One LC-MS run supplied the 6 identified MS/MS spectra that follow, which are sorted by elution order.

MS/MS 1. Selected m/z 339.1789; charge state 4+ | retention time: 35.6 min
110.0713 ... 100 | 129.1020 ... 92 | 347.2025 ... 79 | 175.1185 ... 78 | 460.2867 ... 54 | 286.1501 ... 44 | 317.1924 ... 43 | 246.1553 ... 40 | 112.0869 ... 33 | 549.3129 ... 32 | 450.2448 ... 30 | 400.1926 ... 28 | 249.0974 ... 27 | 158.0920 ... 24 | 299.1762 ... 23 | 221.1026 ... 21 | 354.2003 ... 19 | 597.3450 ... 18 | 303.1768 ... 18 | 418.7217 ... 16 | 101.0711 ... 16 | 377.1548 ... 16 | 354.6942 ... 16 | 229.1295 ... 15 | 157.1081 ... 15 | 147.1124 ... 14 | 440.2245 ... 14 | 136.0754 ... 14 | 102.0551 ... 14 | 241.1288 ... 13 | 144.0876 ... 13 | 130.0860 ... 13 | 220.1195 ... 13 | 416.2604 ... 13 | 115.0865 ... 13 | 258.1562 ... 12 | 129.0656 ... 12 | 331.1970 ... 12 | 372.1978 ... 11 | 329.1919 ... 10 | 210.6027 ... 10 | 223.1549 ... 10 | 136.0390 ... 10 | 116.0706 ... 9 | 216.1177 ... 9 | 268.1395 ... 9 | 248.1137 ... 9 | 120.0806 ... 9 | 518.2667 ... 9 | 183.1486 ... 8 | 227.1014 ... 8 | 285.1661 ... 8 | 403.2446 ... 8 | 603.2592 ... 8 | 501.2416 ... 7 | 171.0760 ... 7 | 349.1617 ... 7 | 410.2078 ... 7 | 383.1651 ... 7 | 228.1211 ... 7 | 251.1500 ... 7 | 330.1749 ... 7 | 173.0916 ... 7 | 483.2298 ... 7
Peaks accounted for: 175.1185 y1 +R | 246.1553 y2 +A | 347.2025 y3 +T | 460.2867 y4 +I | 597.3450 y5 +H | 299.1762 y5^2 | 286.1501 b2 +RE | 400.1926 b3 +N | 501.2416 b4 +T | 157.1081 y1-H2O | 158.0920 y1-NH3 | 229.1295 y2-NH3 | 329.1919 y3-H2O | 330.1749 y3-NH3 | 354.2003 y6-H2O^2 | 354.6942 y6-NH3^2 | 418.7217 y7-NH3^2 | 268.1395 b2-H2O | 383.1651 b3-NH3 | 483.2298 b4-H2O | 258.1562 a2 | 372.1978 a3 | 173.0916 internal TA | 223.1549 internal HI-CO | 251.1500 internal HI | 101.0711 Q immonium | 102.0551 E immonium | 110.0713 H immonium | 112.0869 R-NH3 immonium
Best match: RENTQQHITAR (prob. 0.99)
Chemical formula: C54H92N22O19 | Intensity explained: 57% | From protein: Cathepsin G (CTSG, P08311)

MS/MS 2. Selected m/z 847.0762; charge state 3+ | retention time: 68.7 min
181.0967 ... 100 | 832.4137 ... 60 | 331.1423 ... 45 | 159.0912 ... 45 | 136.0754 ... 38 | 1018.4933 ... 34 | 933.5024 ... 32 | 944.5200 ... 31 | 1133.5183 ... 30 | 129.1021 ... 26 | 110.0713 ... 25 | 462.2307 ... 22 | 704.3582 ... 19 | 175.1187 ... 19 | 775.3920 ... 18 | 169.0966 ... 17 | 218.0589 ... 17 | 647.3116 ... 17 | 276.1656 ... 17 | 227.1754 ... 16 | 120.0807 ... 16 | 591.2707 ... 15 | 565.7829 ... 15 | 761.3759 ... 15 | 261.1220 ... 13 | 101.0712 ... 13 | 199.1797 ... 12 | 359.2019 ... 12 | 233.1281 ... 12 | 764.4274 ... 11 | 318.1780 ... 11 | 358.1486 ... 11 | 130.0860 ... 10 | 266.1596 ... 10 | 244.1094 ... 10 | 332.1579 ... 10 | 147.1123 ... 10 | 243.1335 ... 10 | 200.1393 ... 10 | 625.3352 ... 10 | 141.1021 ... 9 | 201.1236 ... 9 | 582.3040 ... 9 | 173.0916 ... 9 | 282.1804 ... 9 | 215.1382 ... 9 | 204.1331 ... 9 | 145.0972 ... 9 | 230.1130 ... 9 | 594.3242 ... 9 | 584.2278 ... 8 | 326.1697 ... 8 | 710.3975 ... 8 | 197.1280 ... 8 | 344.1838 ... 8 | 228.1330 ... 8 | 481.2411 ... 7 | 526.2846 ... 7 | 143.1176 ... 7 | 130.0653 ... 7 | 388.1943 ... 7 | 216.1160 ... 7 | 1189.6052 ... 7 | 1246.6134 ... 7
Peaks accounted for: 175.1187 y1 +R | 276.1656 y2 +T | 462.2307 y4 +GE | 591.2707 y5 +E | 704.3582 y6 +L | 775.3920 y7 +A | 388.1943 y7^2 | 832.4137 y8 +G | 1018.4933 y9 +W | 1133.5183 y10 +D | 1246.6134 y11 +I | 261.1220 b2 +YP | 332.1579 b3 +A | 582.3040 b5 +LH | 710.3975 b6 +K | 647.3116 b11^2 | 761.3759 b13^2 +ID | 233.1281 a2 | 141.1021 internal PA-CO | 169.0966 internal PA | 215.1382 internal LE-CO | 243.1335 internal LE | 244.1094 internal WG | 266.1596 internal HK | 282.1804 internal PAL | 584.2278 internal PENQD | 101.0712 Q immonium | 110.0713 H immonium | 136.0754 Y immonium | 159.0912 W immonium
Best match: YPALHKPENQDIDWGALEGETR (prob. 0.99)
Chemical formula: C112H167N31O37 | Intensity explained: 51% | From protein: Plastin-2 (LCP1, P13796)

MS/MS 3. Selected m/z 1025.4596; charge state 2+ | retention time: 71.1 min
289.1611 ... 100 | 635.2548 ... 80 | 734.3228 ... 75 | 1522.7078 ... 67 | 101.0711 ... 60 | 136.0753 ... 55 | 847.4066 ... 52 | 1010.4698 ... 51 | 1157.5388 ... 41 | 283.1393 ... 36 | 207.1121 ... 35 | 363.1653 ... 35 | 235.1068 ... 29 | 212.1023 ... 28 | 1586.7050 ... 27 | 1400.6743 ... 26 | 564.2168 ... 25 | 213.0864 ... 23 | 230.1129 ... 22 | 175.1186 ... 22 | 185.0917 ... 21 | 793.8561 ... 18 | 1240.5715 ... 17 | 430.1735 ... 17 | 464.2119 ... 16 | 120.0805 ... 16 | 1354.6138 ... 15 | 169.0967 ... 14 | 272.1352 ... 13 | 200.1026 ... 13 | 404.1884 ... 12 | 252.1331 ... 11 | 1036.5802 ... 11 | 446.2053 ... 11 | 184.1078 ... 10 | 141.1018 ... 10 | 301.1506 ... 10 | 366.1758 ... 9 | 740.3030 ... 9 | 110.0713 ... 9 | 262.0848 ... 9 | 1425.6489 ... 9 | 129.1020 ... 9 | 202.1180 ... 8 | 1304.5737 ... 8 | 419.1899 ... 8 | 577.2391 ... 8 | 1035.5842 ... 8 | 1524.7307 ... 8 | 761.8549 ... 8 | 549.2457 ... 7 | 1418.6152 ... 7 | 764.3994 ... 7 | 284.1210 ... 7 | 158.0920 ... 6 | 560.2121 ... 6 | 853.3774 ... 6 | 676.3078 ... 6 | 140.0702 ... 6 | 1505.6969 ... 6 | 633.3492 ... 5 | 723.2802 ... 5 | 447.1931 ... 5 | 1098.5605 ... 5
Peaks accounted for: 175.1186 y1 +R | 289.1611 y2 +N | 404.1884 y3 +D | 564.2168 y4 +C[+57.0215] | 635.2548 y5 +A | 734.3228 y6 +V | 847.4066 y7 +I | 1010.4698 y8 +Y | 1157.5388 y9 +F | 1304.5737 y10 +M[+15.9949] | 1418.6152 y11 +N | 1586.7050 y13 +PA | 793.8561 y13^2 | 235.1068 b2 +YA | 363.1653 b3 +Q | 464.2119 b4 +T | 158.0920 y1-NH3 | 272.1352 y2-NH3 | 1240.5715 y10-CH4SO | 1354.6138 y11-CH4SO | 1425.6489 y12-CH4SO | 1522.7078 y13-CH4SO | 761.8549 y13-CH4SO^2 | 446.2053 b4-H2O | 207.1121 a2 | 141.1018 internal PA-CO | 169.0967 internal PA | 200.1026 internal AQ | 202.1180 internal QT-CO | 212.1023 internal QT-H2O | 230.1129 internal QT | 262.0848 internal NM[+15.9949] | 283.1393 internal PAN | 301.1506 internal AQT | 430.1735 internal PANM[+15.9949] | 577.2391 internal PANM[+15.9949]F | 740.3030 internal PANM[+15.9949]FY | 101.0711 Q immonium | 120.0805 F immonium | 136.0753 Y immonium
Best match: YAQTPANM[+15.9949]FYIVAC[+57.0215]DNR (prob. 0.99)
Chemical formula: C89H132N24O28S2 | Intensity explained: 83% | From protein: Non-secretory ribonuclease (RNASE2, P10153)

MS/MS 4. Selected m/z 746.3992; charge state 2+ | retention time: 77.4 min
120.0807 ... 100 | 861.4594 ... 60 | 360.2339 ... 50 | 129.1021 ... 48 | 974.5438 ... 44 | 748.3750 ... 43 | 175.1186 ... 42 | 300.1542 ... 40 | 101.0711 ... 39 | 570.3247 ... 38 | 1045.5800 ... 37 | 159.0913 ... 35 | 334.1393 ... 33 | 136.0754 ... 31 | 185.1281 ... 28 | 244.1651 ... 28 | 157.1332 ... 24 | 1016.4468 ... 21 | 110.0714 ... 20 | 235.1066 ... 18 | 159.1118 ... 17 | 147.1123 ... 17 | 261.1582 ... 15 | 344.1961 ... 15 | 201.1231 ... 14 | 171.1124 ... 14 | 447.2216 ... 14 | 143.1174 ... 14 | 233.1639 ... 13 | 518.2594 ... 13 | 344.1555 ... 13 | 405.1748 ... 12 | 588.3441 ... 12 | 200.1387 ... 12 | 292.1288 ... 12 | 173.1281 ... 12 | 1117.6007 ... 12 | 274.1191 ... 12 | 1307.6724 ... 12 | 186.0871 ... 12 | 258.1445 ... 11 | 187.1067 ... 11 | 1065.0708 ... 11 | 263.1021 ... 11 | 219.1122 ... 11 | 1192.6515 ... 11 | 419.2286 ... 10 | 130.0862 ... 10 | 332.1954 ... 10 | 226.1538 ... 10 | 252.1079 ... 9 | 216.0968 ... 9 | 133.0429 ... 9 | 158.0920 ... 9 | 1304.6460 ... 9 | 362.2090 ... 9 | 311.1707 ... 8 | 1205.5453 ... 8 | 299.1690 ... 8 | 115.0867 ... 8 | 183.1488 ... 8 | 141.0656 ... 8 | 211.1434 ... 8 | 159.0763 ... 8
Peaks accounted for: 175.1186 y1 +R | 360.2339 y3 +GK | 588.3441 y5 +LD | 748.3750 y6 +C[+57.0215] | 861.4594 y7 +L | 974.5438 y8 +L | 1045.5800 y9 +A | 1192.6515 y10 +F | 1307.6724 y11 +D | 185.1281 b2 +LA | 300.1542 b3 +D | 447.2216 b4 +F | 518.2594 b5 +A | 158.0920 y1-NH3 | 157.1332 a2 | 419.2286 a4 | 219.1122 internal FA | 235.1066 internal DF-CO | 263.1021 internal DF | 274.1191 internal LC[+57.0215] | 332.1954 internal FAL | 334.1393 internal ADF | 405.1748 internal ADFA | 120.0807 F immonium | 133.0429 C(cam) immonium
Best match: LADFALLC[+57.0215]LDGKR (prob. 0.99)
Chemical formula: C66H110N18O19S | Intensity explained: 52% | From protein: Lactotransferrin (LTF, P02788)

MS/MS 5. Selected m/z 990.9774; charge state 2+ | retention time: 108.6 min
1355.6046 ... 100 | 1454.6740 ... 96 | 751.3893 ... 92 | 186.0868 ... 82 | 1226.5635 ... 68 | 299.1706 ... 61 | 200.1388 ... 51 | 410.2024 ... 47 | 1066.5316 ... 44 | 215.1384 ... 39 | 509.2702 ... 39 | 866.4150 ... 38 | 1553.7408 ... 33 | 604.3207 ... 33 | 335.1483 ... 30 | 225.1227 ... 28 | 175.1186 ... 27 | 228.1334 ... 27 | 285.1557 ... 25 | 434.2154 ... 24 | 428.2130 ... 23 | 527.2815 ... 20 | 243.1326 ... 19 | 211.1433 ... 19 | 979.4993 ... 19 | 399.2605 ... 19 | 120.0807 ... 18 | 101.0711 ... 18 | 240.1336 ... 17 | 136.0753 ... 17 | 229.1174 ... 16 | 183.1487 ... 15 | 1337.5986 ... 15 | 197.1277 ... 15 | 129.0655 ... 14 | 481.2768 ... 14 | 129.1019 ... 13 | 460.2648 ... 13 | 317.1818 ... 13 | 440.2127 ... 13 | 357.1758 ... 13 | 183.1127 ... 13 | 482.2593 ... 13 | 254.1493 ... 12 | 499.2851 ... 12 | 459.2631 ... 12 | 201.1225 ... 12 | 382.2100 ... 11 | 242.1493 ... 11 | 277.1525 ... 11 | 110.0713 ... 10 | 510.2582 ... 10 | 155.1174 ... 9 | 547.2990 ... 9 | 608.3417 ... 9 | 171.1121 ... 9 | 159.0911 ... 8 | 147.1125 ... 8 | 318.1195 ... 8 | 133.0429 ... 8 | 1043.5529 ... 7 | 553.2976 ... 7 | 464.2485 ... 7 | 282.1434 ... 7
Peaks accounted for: 175.1186 y1 +R | 335.1483 y2 +C[+57.0215] | 434.2154 y3 +V | 547.2990 y4 +L | 604.3207 y5 +G | 751.3893 y6 +F | 866.4150 y7 +D | 979.4993 y8 +L | 1066.5316 y9 +S | 1226.5635 y10 +C[+57.0215] | 1355.6046 y11 +E | 1454.6740 y12 +V | 1553.7408 y13 +V | 243.1326 b2 +EL | 428.2130 b4 +GQ | 527.2815 b5 +V | 318.1195 y2-NH3 | 1337.5986 y11-H2O | 225.1227 b2-H2O | 282.1434 b3-H2O | 410.2024 b4-H2O | 509.2702 b5-H2O | 510.2582 b5-NH3 | 608.3417 b6-H2O | 215.1384 a2 | 499.2851 a5 | 171.1121 internal LG | 183.1127 internal SL-H2O | 186.0868 internal GQ | 200.1388 internal QV-CO | 201.1225 internal SL | 228.1334 internal QV | 229.1174 internal VE | 285.1557 internal GQV | 299.1706 internal LGQ | 101.0711 Q immonium | 120.0807 F immonium | 133.0429 C(cam) immonium
Best match: ELGQVVEC[+57.0215]SLDFGLVC[+57.0215]R (prob. 0.99)
Chemical formula: C84H137N23O28S2 | Intensity explained: 79% | From protein: Mucin-5B (MUC5B, Q9HC84)

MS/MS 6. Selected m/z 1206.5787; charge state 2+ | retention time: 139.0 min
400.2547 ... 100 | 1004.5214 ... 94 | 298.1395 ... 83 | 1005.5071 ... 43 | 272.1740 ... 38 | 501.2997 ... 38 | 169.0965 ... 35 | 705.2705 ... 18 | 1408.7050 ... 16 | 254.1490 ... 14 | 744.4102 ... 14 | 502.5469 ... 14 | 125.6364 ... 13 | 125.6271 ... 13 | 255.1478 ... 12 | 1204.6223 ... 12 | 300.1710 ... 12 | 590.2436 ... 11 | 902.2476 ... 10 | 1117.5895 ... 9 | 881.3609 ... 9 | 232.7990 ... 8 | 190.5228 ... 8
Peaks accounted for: 400.2547 y4 | 501.2997 y5 +T | 744.4102 y7 +GW | 1004.5214 y9 +PY | 1117.5895 y10 +L | 1204.6223 y11 +S | 1408.7050 y13 +GF | 300.1710 b2 +WL | 272.1740 a2 | 169.0965 internal PA | 254.1490 internal PGV | 298.1395 internal PAE | 590.2436 internal PAEYE | 705.2705 internal PAEYED
Best match: WLPAEYEDGFSLPYGWTPGVK (prob. 0.90)
Chemical formula: C117H158N24O32 | Intensity explained: 79% | From protein: Myeloperoxidase (MPO, P05164)

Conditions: Organisms in this study: Mycobacterium tuberculosis and Homo sapiens. Experimental condition: extract: FASP tryptic digest. Digestion of the proteins employed trypsin. Instrument: Q Exactive; fragmentation: HCD.